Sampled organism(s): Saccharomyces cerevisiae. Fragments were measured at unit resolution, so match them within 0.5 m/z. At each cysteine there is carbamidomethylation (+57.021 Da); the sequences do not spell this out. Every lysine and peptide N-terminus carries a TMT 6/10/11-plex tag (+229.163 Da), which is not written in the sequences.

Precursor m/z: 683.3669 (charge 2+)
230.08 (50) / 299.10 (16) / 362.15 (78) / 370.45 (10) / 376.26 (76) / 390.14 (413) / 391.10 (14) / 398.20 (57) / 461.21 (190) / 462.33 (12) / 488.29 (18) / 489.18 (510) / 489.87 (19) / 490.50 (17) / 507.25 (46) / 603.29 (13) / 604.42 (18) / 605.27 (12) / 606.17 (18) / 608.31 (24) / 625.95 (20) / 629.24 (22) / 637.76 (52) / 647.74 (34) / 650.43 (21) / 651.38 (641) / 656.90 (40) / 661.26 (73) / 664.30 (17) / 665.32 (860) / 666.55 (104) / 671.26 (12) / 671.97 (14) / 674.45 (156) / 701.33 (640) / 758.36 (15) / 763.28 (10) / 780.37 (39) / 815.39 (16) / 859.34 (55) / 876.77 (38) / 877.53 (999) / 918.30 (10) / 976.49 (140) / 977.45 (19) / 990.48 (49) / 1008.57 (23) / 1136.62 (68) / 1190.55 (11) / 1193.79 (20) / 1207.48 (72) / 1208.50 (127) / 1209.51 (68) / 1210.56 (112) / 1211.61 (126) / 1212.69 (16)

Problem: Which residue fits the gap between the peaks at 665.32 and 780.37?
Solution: Difference 115.05, in line with aspartate (D) (residue mass 115.03).

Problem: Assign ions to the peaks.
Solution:
mz,ion
376.26,y1 +K
507.25,y2 +M
608.31,y3 +T
665.32,y4 +G
780.37,y5 +D
877.53,y6 +P
976.49,y7 +V
390.14,b1 +C
489.18,b2 +V
701.33,b4 +PD
758.36,b5 +G
859.34,b6 +T
990.48,b7 +M
362.15,a1
461.21,a2
674.45,p-H2O++
391.10,b1 isotope
977.45,y7 isotope

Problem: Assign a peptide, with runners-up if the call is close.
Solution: CVPDGTMK, 0.99

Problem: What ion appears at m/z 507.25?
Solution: m/z 507.25 is y2: the last 2 residues (MK), charge 1+.

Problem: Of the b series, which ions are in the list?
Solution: b1, b2, b4, b5, b6 and b7.

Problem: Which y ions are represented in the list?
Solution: y1, y2, y3, y4, y5, y6 and y7.

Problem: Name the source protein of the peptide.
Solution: DNA-directed RNA polymerase I subunit RPA190 (RPA190, P10964), residues 911 to 918.